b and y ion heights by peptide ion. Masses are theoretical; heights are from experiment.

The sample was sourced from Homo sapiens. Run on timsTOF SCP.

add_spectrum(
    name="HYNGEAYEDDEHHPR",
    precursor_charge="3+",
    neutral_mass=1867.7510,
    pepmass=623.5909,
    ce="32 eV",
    peaks=[(273.648, 74, "y4++"), (409.231, 77, "y3"), (472.194, 100, "b4"), (546.290, 43, "y4"), (601.237, 56, "b5"), (634.768, 27, "y10++"), (672.274, 50, "b6"), (905.386, 30, "y7"), (1034.429, 32, "y8")]
)

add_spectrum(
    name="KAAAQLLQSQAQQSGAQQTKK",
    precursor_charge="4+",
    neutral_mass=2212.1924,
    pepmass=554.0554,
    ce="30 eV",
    peaks=[(275.208, 48, "y2"), (342.214, 45, "b4"), (376.255, 25, "y3"), (380.719, 31, "y7++"), (424.235, 27, "y8++"), (470.272, 77, "b5"), (488.265, 27, "y9++"), (504.314, 28, "y4"), (552.294, 51, "y10++"), (583.356, 100, "b6"), (587.812, 50, "y11++"), (632.373, 43, "y5"), (651.842, 48, "y12++"), (695.358, 82, "y13++"), (696.440, 33, "b7"), (703.410, 3, "y6"), (759.387, 39, "y14++"), (760.431, 37, "y7"), (791.421, 20, "b16++"), (815.929, 41, "y15++"), (824.499, 40, "b8"), (847.463, 14, "y8"), (975.522, 20, "y9"), (1103.580, 22, "y10")]
)

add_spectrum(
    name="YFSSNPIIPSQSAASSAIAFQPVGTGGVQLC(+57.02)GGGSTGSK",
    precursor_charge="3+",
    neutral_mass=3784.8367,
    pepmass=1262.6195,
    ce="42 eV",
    peaks=[(392.214, 83, "y4"), (479.246, 66, "y5"), (536.267, 76, "y6"), (593.289, 58, "y7"), (599.246, 50, "b5"), (650.310, 70, "y8"), (683.325, 97, "y15++"), (711.836, 24, "y16++"), (809.383, 42, "b7"), (809.896, 99, "y18++"), (810.341, 75, "y9"), (873.926, 51, "y19++"), (922.467, 61, "b8"), (923.425, 31, "y10"), (947.460, 100, "y20++"), (1039.520, 70, "y22++"), (1051.484, 49, "y11"), (1075.039, 36, "y23++"), (1106.552, 36, "b10"), (1150.552, 35, "y12"), (1207.574, 48, "y13"), (1264.595, 22, "y14"), (1392.679, 28, "b13"), (1432.696, 53, "y31++"), (1618.785, 64, "y18")]
)

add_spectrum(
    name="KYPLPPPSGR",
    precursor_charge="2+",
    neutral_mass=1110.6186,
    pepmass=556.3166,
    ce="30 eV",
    peaks=[(502.302, 98, "b4"), (513.278, 96, "y5"), (599.355, 30, "b5"), (610.331, 100, "y6"), (723.415, 52, "y7"), (820.468, 68, "y8"), (983.531, 54, "y9")]
)